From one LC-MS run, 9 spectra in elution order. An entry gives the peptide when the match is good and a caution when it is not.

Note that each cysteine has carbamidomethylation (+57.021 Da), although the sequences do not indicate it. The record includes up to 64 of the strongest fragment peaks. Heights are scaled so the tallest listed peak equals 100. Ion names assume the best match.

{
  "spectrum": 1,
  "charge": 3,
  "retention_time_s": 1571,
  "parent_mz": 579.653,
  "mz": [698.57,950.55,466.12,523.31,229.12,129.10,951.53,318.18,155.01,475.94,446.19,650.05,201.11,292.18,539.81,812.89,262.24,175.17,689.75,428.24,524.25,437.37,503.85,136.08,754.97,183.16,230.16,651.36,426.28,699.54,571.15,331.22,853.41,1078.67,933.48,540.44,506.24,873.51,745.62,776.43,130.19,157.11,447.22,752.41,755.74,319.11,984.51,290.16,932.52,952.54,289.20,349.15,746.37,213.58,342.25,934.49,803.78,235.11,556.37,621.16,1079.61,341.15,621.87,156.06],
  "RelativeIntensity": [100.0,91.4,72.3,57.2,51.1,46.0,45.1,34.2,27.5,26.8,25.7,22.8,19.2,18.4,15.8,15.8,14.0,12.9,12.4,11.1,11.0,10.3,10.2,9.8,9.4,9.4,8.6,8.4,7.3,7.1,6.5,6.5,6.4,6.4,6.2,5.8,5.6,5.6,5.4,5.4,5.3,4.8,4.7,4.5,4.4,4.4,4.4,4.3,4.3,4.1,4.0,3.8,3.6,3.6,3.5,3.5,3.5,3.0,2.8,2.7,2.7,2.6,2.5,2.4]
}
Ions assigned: y1+ +R (175.17), y2+ +N (289.20), y3+ +H (426.28), y4+ +P (523.31), y4++ (262.24), y5+ +K (651.36), y6+ +T (752.41), y7+ +T (853.41), y8+ +P (950.55), y8++ (475.94), y9+ +K (1078.67), y9++ (539.81), y11++ +GY (650.05), y12++ +P (698.57), y12+++ (466.12), y13++ +L (754.97), y13+++ (503.85), y14++ +D (812.89), b2+ +ID (229.12), b3+ +L (342.25), y1-H2O+ (157.11), y4-NH3+ (506.24), y8-H2O+ (932.52), a2+ (201.11), y12-H2O++ or y12-NH3++ (689.75), immonium Y (136.08), y4+ iso1 (524.25), y8+ iso1 (951.53), y9+ iso1 (1079.61)
Sequences that fit:
- IDLPGYKPTTKPHNR (prob. 0.99)

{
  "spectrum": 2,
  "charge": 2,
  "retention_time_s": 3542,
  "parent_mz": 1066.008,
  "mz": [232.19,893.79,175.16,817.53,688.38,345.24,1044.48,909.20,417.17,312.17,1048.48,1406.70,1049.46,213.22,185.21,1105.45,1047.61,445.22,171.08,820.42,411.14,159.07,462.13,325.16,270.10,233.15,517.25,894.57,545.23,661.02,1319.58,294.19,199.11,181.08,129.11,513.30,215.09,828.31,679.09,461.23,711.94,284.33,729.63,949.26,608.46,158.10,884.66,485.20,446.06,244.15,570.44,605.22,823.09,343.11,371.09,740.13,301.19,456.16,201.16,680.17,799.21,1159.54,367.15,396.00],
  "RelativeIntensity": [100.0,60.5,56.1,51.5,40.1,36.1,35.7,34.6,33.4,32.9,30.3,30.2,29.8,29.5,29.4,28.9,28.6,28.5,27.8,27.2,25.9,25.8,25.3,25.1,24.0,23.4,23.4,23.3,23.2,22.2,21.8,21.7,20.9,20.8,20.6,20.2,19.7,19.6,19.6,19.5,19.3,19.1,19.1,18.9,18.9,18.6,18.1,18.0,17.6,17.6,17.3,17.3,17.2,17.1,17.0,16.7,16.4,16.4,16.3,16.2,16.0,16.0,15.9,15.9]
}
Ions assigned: y1+ +R (175.16), y3+ +VA (345.24), y5+ +GD (517.25), y7+ +GN (688.38), y8+ +E (817.53), y10+ +NI (1044.48), y11+ +D (1159.54), y12+ +C (1319.58), y13+ +S (1406.70), y17++ (909.20), b2+ +GI (171.08), b6+ (513.30), y1-NH3+ (158.10), b7-H2O+ (608.46), a6+ (485.20)
Sequences that fit:
- GIGSPTIVSCDNIEGNGDVAR (prob. 0.99)

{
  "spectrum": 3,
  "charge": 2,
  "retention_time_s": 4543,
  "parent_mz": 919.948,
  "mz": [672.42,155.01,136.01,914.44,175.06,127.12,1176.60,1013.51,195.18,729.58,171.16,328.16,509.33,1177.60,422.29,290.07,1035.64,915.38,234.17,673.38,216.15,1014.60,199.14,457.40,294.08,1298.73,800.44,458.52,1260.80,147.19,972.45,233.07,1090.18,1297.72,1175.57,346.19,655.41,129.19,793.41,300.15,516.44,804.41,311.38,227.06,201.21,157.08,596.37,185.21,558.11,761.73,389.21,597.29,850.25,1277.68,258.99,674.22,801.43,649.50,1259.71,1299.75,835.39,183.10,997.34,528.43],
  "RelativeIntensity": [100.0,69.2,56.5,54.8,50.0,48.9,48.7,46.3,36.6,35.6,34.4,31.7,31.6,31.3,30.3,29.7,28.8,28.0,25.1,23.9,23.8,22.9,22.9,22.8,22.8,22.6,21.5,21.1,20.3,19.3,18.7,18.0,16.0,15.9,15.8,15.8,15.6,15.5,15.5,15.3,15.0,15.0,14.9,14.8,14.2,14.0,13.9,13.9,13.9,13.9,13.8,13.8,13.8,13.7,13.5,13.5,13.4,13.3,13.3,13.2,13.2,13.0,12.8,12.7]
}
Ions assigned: y1+ +R (175.06), y3+ +TI (389.21), y5+ +PW (672.42), y6+ +Q (800.44), y7+ +N (914.44), y8+ +V (1013.51), y9+ +Y (1176.60), b2+ +GP (155.01), y1-H2O+ (157.08), y5-NH3+ (655.41), b3-H2O+ (300.15), a2+ (127.12), a3+ (290.07), immonium Y (136.01), y5+ iso1 (673.38), y6+ iso1 (801.43), y7+ iso1 (915.38), y8+ iso1 (1014.60), y9+ iso1 (1177.60)
Sequences that fit:
- GPYPTM[Oxidation]YVNQPWTIR (prob. 0.99)

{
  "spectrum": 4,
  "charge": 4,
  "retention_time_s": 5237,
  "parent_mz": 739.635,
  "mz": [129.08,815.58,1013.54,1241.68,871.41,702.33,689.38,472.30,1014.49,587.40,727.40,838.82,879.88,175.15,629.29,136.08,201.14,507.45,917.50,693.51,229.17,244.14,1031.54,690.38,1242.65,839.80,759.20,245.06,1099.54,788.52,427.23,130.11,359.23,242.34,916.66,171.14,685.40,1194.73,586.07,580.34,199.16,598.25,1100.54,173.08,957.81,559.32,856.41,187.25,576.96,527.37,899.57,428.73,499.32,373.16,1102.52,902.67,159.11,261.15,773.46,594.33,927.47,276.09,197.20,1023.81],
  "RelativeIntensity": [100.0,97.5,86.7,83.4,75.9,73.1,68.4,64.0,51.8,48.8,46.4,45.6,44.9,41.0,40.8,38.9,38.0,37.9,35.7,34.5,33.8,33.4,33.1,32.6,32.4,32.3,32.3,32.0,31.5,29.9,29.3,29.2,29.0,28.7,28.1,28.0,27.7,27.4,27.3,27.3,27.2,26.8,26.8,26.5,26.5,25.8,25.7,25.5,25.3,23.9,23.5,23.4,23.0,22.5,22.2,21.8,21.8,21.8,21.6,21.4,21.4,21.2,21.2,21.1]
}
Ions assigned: y1+ +R (175.15), y3+ +LA (359.23), y4+ +L (472.30), y5+ +D (587.40), y6+ +D (702.33), y8+ +TL (916.66), y9+ +P (1013.54), y9++ (507.45), y12++ +KPM[Oxidation] (693.51), y13++ +M (759.20), y15++ +QL (879.88), y17++ +GV (957.81), b2+ +ID (229.17), b5+ +KGL (527.37), b6+ +A (598.25), b7+ +E (727.40), b8+ +E (856.41), b8++ (428.73), b9+ +A (927.47), b11+ +DG (1099.54), y6-NH3+ (685.40), b6-H2O+ (580.34), a2+ (201.14), a5+ (499.32), y14++ or y7+ (815.58), y8-NH3+ or a9+ (899.57), y9+ iso1 (1014.49), b11+ iso1 (1100.54)
Sequences that fit:
- IDKGLAEEADGVQLMKPM[Oxidation]PTLDDLLAR (prob. 0.55)
- IDKGLAEEADGVQLM[Oxidation]KPMPTLDDLLAR (prob. 0.45)
Too few site-determining ions to place the modification firmly.

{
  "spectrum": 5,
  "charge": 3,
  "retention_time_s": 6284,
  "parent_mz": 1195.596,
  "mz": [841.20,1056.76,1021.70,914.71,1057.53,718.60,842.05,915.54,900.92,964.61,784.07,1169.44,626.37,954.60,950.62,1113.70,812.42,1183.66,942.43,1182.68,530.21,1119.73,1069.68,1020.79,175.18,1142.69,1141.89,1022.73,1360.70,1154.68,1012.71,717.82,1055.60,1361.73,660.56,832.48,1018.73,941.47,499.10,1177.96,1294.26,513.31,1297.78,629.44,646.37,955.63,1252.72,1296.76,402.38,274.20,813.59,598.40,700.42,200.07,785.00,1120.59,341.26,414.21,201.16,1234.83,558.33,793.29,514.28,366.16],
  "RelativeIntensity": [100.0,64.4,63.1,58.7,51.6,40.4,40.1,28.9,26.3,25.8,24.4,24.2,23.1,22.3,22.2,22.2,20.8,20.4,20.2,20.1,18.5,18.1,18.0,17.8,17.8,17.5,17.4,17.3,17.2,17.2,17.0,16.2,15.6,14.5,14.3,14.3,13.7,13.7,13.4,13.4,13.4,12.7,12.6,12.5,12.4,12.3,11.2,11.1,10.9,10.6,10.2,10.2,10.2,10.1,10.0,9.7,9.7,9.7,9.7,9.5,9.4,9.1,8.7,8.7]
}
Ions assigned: y1+ +R (175.18), y2+ +V (274.20), y3+ +Q (402.38), y4+ +Q (530.21), y5+ +V (629.44), y6+ +A (700.42), y9+ +GNM[Oxidation] (1018.73), y10+ +T (1119.73), y13+ +GAL (1360.70), b4+ (414.21), b5+ +V (513.31), b6+ +L (626.37), b7+ +W (812.42), b8+ +E (941.47), b9+ +Q (1069.68), b10+ +L (1182.68), b11++ +H (660.56), b12++ +D (717.82), b14++ +MD (841.20), b15++ +F (914.71), b18++ +VNA (1056.76), b20++ +LG (1141.89), a6+ (598.40), a10+ (1154.68), b7+ iso1 (813.59), y10+ iso1 (1120.59), y13+ iso1 (1361.73)
Sequences that fit:
- RGAEVLWEQLHDMDFVNALGALTGNM[Oxidation]AVQQVR (prob. 0.99)

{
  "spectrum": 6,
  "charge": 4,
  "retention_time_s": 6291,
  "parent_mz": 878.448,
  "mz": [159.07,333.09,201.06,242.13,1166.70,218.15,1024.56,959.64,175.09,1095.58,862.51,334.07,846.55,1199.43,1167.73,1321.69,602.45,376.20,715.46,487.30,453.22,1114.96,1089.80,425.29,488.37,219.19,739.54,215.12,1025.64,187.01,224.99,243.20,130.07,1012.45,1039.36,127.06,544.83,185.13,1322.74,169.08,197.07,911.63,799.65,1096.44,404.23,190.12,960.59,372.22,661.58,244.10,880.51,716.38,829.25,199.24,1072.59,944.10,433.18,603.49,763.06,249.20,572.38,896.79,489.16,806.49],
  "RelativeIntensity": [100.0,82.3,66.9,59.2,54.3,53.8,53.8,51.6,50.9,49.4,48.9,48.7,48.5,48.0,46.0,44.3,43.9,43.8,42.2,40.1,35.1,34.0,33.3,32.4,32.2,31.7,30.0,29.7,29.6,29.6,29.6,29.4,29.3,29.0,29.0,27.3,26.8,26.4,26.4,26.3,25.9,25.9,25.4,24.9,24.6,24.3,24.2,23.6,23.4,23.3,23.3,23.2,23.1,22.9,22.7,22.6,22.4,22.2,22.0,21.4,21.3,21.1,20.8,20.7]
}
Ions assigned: y1+ +R (175.09), y4+ +ALK (487.30), y5+ +D (602.45), y6+ +I (715.46), y7+ +M (846.55), y8+ +I (959.64), y9+ +L (1072.59), y18++ (1114.96), y20+++ +PA (799.65), b2+ +GC (218.15), b3+ +D (333.09), b4+ +A (404.23), a2+ (190.12), immonium W (159.07), y5+ iso1 (603.49), y6+ iso1 (716.38), y8+ iso1 (960.59)
Sequences that fit:
- GCDAFVLQSHPAPLNQWLM[Oxidation]EQLIMIDALKR (prob. 0.80)
- GCDAFVLQSHPAPLNQWLMEQLIM[Oxidation]IDALKR (prob. 0.10)
Too few site-determining ions to place the modification firmly.

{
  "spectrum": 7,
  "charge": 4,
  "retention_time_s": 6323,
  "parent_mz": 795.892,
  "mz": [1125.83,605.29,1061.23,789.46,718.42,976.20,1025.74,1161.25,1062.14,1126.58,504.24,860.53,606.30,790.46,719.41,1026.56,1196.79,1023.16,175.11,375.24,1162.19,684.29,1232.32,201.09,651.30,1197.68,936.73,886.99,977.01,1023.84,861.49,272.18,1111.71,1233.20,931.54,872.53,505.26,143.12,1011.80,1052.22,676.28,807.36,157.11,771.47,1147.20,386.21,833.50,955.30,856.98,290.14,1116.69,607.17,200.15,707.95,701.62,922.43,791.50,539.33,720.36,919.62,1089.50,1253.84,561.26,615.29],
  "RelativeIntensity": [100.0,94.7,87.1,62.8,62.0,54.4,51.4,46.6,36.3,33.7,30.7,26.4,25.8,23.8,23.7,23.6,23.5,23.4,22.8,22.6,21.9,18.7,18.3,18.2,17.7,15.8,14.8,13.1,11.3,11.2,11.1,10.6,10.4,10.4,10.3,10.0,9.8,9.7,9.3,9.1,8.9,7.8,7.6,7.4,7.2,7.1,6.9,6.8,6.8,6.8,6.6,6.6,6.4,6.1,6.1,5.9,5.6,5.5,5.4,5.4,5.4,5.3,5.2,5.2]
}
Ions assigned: y1+ +R (175.11), y3+ +SL (375.24), y4+ +E (504.24), y5+ +T (605.29), y6+ +L (718.42), y7+ +A (789.46), y8+ +A (860.53), y9+ +A (931.54), y16++ (872.53), y19++ +GED (1023.16), b6+ (539.33), b7+ +H (676.28), b8+ +M (807.36), b9+ +D (922.43), b18++ (976.20), b18+++ (651.30), b19++ +V (1025.74), b19+++ (684.29), b20++ +A (1061.23), b21++ +E (1125.83), b22++ +A (1161.25), b23++ +A (1196.79), b24++ +A (1232.32), y1-H2O+ (157.11), y7-H2O+ (771.47), b20-H2O++ (1052.22), b21-H2O++ (1116.69), a2+ (143.12), y4+ iso1 (505.26), y5+ iso1 (606.30), y7+ iso1 (790.46), y8+ iso1 (861.49)
Sequences that fit:
- LGDGPVHMDTLGEDVREEVAEAAALTESLR (prob. 0.99)

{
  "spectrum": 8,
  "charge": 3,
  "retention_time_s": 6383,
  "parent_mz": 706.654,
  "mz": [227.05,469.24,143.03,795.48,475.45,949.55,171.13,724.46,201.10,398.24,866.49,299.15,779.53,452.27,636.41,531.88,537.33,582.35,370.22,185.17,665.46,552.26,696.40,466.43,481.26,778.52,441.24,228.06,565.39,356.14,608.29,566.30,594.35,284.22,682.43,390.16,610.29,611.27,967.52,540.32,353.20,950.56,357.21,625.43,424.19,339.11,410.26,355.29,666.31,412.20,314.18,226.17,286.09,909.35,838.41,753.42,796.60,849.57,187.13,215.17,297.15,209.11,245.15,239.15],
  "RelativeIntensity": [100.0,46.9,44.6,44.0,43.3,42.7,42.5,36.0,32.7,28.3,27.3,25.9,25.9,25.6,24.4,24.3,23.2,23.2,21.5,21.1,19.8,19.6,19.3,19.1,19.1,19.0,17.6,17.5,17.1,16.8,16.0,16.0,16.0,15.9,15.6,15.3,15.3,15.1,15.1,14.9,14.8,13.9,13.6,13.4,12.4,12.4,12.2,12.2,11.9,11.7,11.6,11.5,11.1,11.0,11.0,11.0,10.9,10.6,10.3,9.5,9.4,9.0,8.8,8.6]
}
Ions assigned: y3+ +QDK (390.16), y4+ +F (537.33), y7+ +ADD (838.41), y8+ +A (909.35), y17++ (967.52), b2+ +SP (185.17), b3+ +N (299.15), b4+ +I (412.20), y2-NH3+ (245.15)
Sequences that fit:
- SPNIFFSDVMAAADDFQDK (prob. 0.90)

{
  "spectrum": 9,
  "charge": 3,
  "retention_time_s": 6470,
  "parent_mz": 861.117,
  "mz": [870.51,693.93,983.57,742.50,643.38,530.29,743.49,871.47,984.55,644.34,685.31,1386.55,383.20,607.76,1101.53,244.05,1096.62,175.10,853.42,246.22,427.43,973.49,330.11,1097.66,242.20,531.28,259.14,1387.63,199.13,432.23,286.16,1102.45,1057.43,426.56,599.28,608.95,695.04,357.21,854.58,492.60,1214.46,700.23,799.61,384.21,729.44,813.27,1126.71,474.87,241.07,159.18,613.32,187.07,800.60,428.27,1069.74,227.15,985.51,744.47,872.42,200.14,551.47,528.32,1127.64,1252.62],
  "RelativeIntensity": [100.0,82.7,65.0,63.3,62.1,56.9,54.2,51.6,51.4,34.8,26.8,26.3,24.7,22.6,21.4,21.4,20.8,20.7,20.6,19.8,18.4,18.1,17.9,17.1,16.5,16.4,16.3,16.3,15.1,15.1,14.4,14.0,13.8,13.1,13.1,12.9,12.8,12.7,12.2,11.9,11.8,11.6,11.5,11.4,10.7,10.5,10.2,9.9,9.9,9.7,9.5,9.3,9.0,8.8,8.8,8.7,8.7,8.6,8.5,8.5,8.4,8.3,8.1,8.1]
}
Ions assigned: y1+ +R (175.10), y2+ +A (246.22), y3+ +H (383.20), y4+ +F (530.29), y5+ +L (643.38), y6+ +V (742.50), y7+ +Q (870.51), y8+ +L (983.57), y9+ +L (1096.62), y19++ (1126.71), y21+++ +NA (813.27), b3+ +SGN (259.14), b4+ +A (330.11), b10+ (1101.53), b10++ (551.47), b11+ +L (1214.46), b11++ (607.76), b13+ +GD (1386.55), b13++ (693.93), y7-NH3+ (853.42), b3-H2O+ (241.07), y4+ iso1 (531.28), y7-NH3+ iso1 (854.58), y7+ iso1 (871.47), y8+ iso1 (984.55), y9+ iso1 (1097.66), b10+ iso1 (1102.45), b13+ iso1 (1387.63)
Sequences that fit:
- SGNADELREELGDVLLQVLFHAR (prob. 0.99)

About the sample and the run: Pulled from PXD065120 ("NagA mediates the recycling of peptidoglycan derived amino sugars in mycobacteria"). Organism: Mycolicibacterium smegmatis. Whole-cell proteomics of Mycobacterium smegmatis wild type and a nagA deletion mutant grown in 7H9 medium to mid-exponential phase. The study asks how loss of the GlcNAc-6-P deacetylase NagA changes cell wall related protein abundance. Experimental condition: material: whole cells; medium: Middlebrook 7H9; time: mid-exponential phase (OD600 0.8); genotype: nagA deletion mutant. Protease: trypsin. Data acquired on Orbitrap Fusion. Fragment tolerance: 0.5 m/z.